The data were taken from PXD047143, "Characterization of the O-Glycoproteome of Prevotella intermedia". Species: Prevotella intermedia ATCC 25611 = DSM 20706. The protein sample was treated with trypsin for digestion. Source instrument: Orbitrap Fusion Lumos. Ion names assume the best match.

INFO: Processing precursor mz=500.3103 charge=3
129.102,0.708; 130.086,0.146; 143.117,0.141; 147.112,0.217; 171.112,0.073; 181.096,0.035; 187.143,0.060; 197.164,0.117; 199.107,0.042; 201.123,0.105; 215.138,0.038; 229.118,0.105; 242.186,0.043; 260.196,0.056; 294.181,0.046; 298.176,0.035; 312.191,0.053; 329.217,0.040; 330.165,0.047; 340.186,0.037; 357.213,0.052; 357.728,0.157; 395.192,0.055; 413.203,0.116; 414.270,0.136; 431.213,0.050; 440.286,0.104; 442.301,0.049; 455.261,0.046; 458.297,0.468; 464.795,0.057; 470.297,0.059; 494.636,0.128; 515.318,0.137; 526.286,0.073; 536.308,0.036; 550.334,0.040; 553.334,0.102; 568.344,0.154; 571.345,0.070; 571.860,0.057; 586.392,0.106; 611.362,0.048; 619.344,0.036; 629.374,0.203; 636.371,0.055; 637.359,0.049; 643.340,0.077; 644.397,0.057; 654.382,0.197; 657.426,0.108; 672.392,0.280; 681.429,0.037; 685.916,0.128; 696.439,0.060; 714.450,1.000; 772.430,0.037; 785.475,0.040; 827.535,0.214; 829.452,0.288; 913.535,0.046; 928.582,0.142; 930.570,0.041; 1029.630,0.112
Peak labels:
m/z 129.102: y1-H2O
m/z 130.086: y1-NH3
m/z 143.117: int. IG-CO
m/z 147.112: y1
m/z 171.112: int. IG
m/z 181.096: int. PT-H2O
m/z 187.143: int. IT-CO
m/z 199.107: int. PT
m/z 201.123: int. ID-CO
m/z 215.138: int. IT
m/z 229.118: int. ID
m/z 242.186: b2
m/z 260.196: y2
m/z 294.181: int. PTI-H2O
m/z 312.191: int. PTI
m/z 329.217: y6(2+)
m/z 330.165: int. DIT
m/z 340.186: b3-NH3
m/z 357.213: b3
m/z 357.728: y7(2+)
m/z 414.270: y8(2+)
m/z 431.213: int. DITT
m/z 440.286: y4-H2O
m/z 442.301: a4
m/z 458.297: y4
m/z 464.795: y9(2+)
m/z 470.297: b4
m/z 494.636: precursor-NH3(3+)
m/z 515.318: y10(2+)
m/z 553.334: b5-H2O
m/z 571.345: b5
m/z 571.860: y11(2+)
m/z 586.392: y5
m/z 611.362: b12-H2O(2+)
m/z 629.374: y12(2+)
m/z 644.397: a6
m/z 654.382: b6-H2O
m/z 657.426: y6
m/z 672.392: b6
m/z 685.916: y13(2+)
m/z 696.439: y7-H2O
m/z 714.450: y7
m/z 785.475: b7
m/z 827.535: y8
m/z 913.535: b9
m/z 928.582: y9
m/z 1029.630: y10
What it could be:
1. KIDITTIGAKPTIK (confidence 99%)
Elemental formula: C68H123N17O20; Backbone bonds with an ion: 12 of 13; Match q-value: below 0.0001; Observed mass: 1497.909 Da